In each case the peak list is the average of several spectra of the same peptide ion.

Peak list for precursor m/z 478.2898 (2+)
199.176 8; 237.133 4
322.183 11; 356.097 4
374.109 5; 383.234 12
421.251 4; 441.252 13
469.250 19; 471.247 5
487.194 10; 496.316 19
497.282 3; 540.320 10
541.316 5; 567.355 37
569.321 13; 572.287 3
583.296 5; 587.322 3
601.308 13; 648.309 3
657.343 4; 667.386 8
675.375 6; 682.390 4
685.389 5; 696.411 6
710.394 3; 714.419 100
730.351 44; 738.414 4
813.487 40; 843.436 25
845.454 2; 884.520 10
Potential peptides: {"AAVFALHVK": 0.99}
Modified residues: none
Elemental formula: C46H74N12O10
Residues whose order the peaks leave open: V8-K9
Ion assignments:
mz,ion
237.133,int. HV
322.183,int. ALH
383.234,y3
421.251,int. ALHV
469.250,int. FALH
496.316,y4
567.355,y5
682.390,a7
710.394,b7
714.419,y6
813.487,y7
884.520,y8

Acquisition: Biological source: Zea mays. Spectra were acquired by CID fragmentation.